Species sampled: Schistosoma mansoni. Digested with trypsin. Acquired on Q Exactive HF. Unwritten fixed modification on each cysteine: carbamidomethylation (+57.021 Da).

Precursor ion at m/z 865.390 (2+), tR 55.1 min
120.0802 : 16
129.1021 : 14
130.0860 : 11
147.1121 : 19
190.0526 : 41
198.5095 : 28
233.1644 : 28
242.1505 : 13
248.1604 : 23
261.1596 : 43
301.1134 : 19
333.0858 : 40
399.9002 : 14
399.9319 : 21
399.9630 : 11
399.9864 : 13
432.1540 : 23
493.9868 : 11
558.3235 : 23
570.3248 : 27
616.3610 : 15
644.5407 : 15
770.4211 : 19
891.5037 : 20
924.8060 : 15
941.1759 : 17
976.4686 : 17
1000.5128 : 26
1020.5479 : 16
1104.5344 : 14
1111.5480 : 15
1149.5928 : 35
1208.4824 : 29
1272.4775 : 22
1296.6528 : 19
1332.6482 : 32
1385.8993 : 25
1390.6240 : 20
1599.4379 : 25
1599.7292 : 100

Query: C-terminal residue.
Lysine (K).

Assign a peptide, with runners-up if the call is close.
[+42.0106]-M[+15.9949]DEFEEYRNPLTK
Est. probability: 99%

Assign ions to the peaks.
b1 = 190.0526, y9 = 1149.5928, b9-CH4SO = 1208.4824, y2 = 248.1604, b9 = 1272.4775, y7 = 891.5037, y10 = 1296.6528, y1 = 147.1121, imm F = 120.0802, y8 = 1020.5479, y1-H2O = 129.1021, y1-NH3 = 130.0860

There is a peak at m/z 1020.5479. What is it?
Ion y8 is the peak at m/z 1020.5479: the last 8 residues (EYRNPLTK), charge 1+.

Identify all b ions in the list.
b1 and b9.

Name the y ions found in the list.
y1, y2, y7, y8, y9 and y10.